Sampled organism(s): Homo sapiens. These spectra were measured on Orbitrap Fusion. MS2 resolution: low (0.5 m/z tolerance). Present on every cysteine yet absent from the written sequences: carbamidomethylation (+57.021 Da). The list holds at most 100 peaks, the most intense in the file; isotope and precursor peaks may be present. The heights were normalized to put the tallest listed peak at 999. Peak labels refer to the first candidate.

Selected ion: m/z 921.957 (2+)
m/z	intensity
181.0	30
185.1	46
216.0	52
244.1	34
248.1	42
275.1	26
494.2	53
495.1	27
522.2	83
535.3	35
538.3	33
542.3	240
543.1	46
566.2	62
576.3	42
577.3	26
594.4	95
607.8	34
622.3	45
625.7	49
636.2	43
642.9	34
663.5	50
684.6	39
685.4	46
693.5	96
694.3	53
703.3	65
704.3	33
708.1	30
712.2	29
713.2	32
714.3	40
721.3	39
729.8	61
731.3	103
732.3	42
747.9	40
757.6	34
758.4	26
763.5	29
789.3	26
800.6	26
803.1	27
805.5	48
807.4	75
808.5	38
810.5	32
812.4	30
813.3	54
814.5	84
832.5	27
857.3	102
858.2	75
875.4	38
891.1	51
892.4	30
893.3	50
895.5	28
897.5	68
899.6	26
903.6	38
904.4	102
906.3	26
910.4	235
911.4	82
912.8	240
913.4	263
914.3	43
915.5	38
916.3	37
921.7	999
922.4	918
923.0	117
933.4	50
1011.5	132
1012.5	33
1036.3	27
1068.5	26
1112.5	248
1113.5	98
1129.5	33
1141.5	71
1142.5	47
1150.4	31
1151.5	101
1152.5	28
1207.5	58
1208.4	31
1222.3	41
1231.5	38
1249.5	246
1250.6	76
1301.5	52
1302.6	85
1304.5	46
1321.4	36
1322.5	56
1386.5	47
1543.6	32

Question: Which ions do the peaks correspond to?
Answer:
mz,ion
185.1,y1+
216.0,b2+
542.3,y6+
543.1,y6+ isotope
566.2,a6+
576.3,b6-H2O+
594.4,b6+
703.3,a7+
731.3,b7+
732.3,b7+ isotope
813.3,y9+
814.5,b8-H2O+ or y17++
832.5,b8+
892.4,y10-H2O+
910.4,y10+
911.4,y10+ isotope
912.8,prec-H2O++
933.4,b9+
1011.5,y11+
1112.5,y12+
1113.5,y12+ isotope
1129.5,b11+
1249.5,y13+
1250.6,y13+ isotope

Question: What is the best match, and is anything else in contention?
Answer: SQLGAHHTTPVGDGAAGTR(+10.01)
Confidence: 99%